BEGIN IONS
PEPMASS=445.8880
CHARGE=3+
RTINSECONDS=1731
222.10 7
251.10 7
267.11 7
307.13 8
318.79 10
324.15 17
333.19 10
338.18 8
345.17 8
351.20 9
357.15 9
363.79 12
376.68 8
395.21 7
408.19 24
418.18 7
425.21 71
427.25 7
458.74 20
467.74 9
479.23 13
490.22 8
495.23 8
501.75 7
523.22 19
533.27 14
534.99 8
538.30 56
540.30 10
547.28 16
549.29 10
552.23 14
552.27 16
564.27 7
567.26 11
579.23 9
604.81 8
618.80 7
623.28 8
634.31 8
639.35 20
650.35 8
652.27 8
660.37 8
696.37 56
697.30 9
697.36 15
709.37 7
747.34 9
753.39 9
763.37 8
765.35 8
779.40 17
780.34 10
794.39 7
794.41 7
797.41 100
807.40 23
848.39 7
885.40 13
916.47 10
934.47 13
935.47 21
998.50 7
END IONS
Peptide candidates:
- TNWHTGTISYR - 0.99
Molecular formula: C59H86N18O18 | Error: +4.1 ppm | Intensity explained: 50% | Source protein: Prolow-density lipoprotein receptor-related protein 1 (LRP1, Q07954) | Position in protein: 3917-3927 | Precursor neutral mass: 1334.642 Da | Order not shown by the fragments: T1-W3, Y10-R11
Fragment ions: 338.18 [y2], 425.21 [y3], 538.30 [y4], 639.35 [y5], 696.37 [y6], 797.41 [y7], 934.47 [y8], 467.74 [y8^2], 697.30 [b6], 408.19 [y3-17], 779.40 [y7-18], 916.47 [y8-18], 458.74 [y8-18^2], 552.27 [y9-17^2], 780.34 [b7-18], 251.10 [int(SY)], 324.15 [int(WH)]

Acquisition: Sampled organism(s): Homo sapiens. Conditions of this sample: material: cerebral cortex; clinical group: chronic traumatic encephalopathy; extract: sarkosyl-insoluble fraction. The peptides come from proteins digested with trypsin. The instrument was timsTOF Pro.